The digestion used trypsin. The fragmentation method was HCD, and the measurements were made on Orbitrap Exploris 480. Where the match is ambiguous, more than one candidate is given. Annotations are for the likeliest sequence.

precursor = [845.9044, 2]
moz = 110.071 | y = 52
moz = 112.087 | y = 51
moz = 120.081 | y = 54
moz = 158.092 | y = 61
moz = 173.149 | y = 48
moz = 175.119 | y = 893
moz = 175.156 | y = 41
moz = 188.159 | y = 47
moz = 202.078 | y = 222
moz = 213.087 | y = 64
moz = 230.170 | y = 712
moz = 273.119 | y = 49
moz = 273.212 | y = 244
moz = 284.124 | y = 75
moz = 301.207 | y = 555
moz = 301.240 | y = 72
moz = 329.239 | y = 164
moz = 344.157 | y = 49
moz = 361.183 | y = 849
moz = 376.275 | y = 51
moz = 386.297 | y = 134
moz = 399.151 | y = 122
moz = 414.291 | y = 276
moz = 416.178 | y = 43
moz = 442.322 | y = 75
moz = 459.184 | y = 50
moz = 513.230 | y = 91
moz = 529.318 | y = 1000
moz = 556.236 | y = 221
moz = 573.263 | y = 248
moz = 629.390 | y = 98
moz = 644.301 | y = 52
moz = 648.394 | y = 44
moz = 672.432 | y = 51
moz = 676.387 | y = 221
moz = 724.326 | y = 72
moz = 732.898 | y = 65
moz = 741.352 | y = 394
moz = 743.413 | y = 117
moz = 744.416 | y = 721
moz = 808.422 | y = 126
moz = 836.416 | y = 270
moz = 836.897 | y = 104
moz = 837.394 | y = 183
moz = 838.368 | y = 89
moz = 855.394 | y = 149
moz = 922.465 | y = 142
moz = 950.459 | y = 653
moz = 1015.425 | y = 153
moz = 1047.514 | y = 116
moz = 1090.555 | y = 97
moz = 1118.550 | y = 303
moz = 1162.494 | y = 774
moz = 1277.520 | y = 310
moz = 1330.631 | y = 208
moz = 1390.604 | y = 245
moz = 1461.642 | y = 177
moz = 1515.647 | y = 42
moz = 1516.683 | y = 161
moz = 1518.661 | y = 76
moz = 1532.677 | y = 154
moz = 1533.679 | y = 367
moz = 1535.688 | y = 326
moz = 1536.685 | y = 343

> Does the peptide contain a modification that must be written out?
Affirmative: a TMT 6/10/11-plex tag on the N-terminus and carbamidomethylation on C5.

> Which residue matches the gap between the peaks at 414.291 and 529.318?
With a residue mass of 115.027, aspartate (D) matches the gap of 115.027.

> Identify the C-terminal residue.
Arginine, symbol R.

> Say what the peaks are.
112.087 [imm R-NH3] | 120.081 [imm F] | 158.092 [y1-NH3] | 175.119 [y1] | 213.087 [internal PD] | 230.170 [tag ion] | 273.119 [y2-NH3] | 273.212 [a1] | 284.124 [internal APD] | 301.207 [b1] | 344.157 [y3-NH3] | 361.183 [y3] | 386.297 [a2] | 399.151 [internal PDAD] | 414.291 [b2] | 459.184 [y4-NH3] | 529.318 [b3] | 556.236 [y5-NH3] | 573.263 [y5] | 644.301 [y6] | 648.394 [a4] | 676.387 [b4] | 724.326 [y7-NH3] | 741.352 [y7] | 808.422 [a5] | 836.416 [b5] | 836.897 [parent-H2O++] | 837.394 [parent-NH3++] | 838.368 [y8-NH3] | 855.394 [y8] | 922.465 [a6] | 950.459 [b6] | 1015.425 [y9] | 1047.514 [b7] | 1090.555 [a8] | 1118.550 [b8] | 1162.494 [y10] | 1277.520 [y11] | 1330.631 [b10] | 1390.604 [y12] | 1516.683 [b12]

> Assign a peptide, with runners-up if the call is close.
[TMT6plex]-AIDFC[Carbamidomethyl]NPAPDADR, 99%

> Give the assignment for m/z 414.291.
The identity of the m/z 414.291 peak is b2: the first 2 residues (AI), charge 1+.

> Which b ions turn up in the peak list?
b1, b2, b3, b4, b5, b6, b7, b8, b10 and b12.